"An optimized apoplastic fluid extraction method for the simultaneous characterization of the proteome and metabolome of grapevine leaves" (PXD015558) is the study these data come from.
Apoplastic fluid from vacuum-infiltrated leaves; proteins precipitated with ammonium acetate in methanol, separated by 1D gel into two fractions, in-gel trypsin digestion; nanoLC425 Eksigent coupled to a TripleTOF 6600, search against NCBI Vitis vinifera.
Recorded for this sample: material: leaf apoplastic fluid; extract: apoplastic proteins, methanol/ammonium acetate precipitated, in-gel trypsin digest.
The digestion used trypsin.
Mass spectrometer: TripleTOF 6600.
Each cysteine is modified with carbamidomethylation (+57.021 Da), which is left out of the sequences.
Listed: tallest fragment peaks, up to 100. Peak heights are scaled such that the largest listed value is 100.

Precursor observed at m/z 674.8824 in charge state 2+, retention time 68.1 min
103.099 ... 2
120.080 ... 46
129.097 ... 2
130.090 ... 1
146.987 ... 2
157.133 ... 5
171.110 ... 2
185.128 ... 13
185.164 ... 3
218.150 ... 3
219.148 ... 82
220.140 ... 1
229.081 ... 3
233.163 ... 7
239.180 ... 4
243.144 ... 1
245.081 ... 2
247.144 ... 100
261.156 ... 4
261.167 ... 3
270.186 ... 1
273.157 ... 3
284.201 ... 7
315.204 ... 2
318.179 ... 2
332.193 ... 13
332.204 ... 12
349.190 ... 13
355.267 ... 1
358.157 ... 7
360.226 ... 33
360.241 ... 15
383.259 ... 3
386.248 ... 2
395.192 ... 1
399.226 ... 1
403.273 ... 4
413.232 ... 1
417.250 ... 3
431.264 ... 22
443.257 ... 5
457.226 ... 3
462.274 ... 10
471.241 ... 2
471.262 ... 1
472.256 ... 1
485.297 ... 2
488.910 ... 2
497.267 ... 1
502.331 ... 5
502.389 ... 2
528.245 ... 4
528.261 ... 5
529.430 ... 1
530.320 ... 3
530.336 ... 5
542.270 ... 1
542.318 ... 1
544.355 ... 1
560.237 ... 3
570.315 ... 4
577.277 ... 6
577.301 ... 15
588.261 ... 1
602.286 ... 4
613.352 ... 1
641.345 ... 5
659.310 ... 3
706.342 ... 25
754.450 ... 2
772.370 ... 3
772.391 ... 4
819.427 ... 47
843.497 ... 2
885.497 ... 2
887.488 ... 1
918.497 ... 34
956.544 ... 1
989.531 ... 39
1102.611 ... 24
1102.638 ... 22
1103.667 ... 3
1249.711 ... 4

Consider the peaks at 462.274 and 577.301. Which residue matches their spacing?
The spacing comes out at 115.027. That corresponds to aspartate (D), residue mass 115.027.

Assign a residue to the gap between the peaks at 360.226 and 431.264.
Gap of 71.038 observed, consistent with residue mass 71.037 for alanine (A).

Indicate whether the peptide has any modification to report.
None to report.

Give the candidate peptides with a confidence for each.
VFLAVIEDLMAK (99%)

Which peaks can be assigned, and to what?
  218.150 y2
  349.190 y3
  462.274 y4
  577.301 y5
  706.342 y6
  819.427 y7
  918.497 y8
  989.531 y9
  1102.611 y10
  247.144 b2
  360.226 b3
  431.264 b4
  530.336 b5
  887.488 b8
  754.450 b7-H2O
  219.148 a2
  403.273 a4
  502.331 a5
  157.133 LA-CO internal
  171.110 AV internal
  185.128 LA internal
  233.163 FL-CO internal
  245.081 ED internal
  261.156 FL internal
  284.201 LAV internal
  332.193 FLA internal
  358.157 IED internal
  457.226 VIED internal
  471.241 IEDL internal
  120.080 F immonium

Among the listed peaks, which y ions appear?
y2, y3, y4, y5, y6, y7, y8, y9 and y10.

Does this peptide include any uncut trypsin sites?
Zero.

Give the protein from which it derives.
Pectin acetylesterase (VitviT2T_002867, A0ABY9BK45), residues 188 to 199; the same sequence is also encoded elsewhere (other genes: 2).

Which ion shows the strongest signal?
The identity of the m/z 247.144 peak is b2: the first 2 residues (VF), charge 1+.